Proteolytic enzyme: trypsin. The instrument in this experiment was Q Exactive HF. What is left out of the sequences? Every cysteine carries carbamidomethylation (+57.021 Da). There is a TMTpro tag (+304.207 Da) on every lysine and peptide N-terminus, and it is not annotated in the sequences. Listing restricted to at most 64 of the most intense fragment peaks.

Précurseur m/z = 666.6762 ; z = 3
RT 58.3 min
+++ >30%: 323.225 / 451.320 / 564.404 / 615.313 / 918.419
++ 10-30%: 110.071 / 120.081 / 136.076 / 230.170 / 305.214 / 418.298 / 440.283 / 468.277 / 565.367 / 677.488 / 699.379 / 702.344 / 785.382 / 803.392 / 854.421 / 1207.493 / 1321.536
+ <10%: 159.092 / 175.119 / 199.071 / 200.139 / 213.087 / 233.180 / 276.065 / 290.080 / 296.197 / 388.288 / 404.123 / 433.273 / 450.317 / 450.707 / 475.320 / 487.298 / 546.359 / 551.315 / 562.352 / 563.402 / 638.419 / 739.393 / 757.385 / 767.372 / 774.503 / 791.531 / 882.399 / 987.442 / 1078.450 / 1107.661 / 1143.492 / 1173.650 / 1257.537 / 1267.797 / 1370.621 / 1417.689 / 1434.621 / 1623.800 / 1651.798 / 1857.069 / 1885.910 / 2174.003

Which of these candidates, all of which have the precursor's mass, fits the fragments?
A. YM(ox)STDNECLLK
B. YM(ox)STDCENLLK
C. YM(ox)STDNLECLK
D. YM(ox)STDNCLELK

YM(ox)STDCENLLK, candidate B. Series b and y, matched ions: 10 for A, 13 for B, 8 for C and 8 for D.

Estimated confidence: very strong, 99%
Ion assignments:
- 136.076: Imm-Y
- 276.065: int(DC)
- 290.080: int(CE)
- 305.214: intact tag
- 404.123: int(CEN)
- 440.283: a1
- 451.320: y1
- 468.277: b1
- 551.315: b2-CH4SO
- 564.404: y2
- 615.313: b2
- 677.488: y3
- 702.344: b3
- 739.393: b4-CH4SO
- 774.503: y4-NH3
- 785.382: b4-H2O
- 791.531: y4
- 803.392: b4
- 854.421: b5-CH4SO
- 918.419: b5
- 1078.450: b6
- 1143.492: b7-CH4SO
- 1207.493: b7
- 1257.537: b8-CH4SO
- 1321.536: b8
- 1370.621: b9-CH4SO
- 1434.621: b9